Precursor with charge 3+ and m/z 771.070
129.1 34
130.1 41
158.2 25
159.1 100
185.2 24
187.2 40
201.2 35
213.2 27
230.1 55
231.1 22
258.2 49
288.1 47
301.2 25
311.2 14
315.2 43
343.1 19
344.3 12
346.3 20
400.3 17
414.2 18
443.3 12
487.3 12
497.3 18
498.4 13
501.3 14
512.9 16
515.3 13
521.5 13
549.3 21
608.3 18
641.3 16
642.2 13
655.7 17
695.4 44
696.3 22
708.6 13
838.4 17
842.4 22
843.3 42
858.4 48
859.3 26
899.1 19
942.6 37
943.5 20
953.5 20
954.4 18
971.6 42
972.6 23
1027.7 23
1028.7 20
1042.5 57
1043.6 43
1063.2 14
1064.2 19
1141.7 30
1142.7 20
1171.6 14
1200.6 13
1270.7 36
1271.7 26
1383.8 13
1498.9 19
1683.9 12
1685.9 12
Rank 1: WAGLSIGQDIEVALYSFDKAK
Confidence in the match: 99%
Next best: none found
Mods: none; Chemical formula: C107H163N25O32; Calculated mass: 2310.1896 Da; Bonds covered: 16 of 20; Species: Mus musculus
What each peak is:
129.1 34 y(1)-18
130.1 41 ?
158.2 25 b(3)^2
159.1 100 W immonium
185.2 24 ?
187.2 40 ?
201.2 35 y(2)-17
213.2 27 ?
230.1 55 a(2)
231.1 22 ?
258.2 49 b(2)
288.1 47 ?
301.2 25 ?
311.2 14 ?
315.2 43 b(3)
343.1 19 ?
344.3 12 ?
346.3 20 y(3)
400.3 17 ?
414.2 18 ?
443.3 12 y(4)-18
487.3 12 a(5)
497.3 18 b(5)-18
498.4 13 ?
501.3 14 ?
512.9 16 ?
515.3 13 b(5)
521.5 13 b(10)^2
549.3 21 ?
608.3 18 y(5)
641.3 16 ?
642.2 13 ?
655.7 17 ?
695.4 44 y(6)
696.3 22 y(6) 13C
708.6 13 ?
838.4 17 ?
842.4 22 y(15)^2
843.3 42 ?
858.4 48 y(7)
859.3 26 y(7) 13C
899.1 19 y(16)^2
942.6 37 y(17)^2
943.5 20 ?
953.5 20 y(8)-18
954.4 18 ?
971.6 42 y(8)
972.6 23 y(8) 13C
1027.7 23 y(19)^2
1028.7 20 ?
1042.5 57 y(9)
1043.6 43 y(9) 13C
1063.2 14 y(20)^2
1064.2 19 ?
1141.7 30 y(10)
1142.7 20 y(10) 13C
1171.6 14 ?
1200.6 13 ?
1270.7 36 y(11)
1271.7 26 y(11) 13C
1383.8 13 y(12)
1498.9 19 y(13)
1683.9 12 y(15)
1685.9 12 b(16)-18

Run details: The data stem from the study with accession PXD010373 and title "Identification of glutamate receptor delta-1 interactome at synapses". Taxon: Mus musculus. Experimental condition: strain: Swiss; material: brain synaptic membrane fraction; time: postnatal day 15; extract: immunoprecipitation, on-bead tryptic digest. Digestion of the proteins employed trypsin. Instrument: Orbitrap Fusion Lumos, HCD. Fragment masses are of low resolution, good to about 0.5 m/z.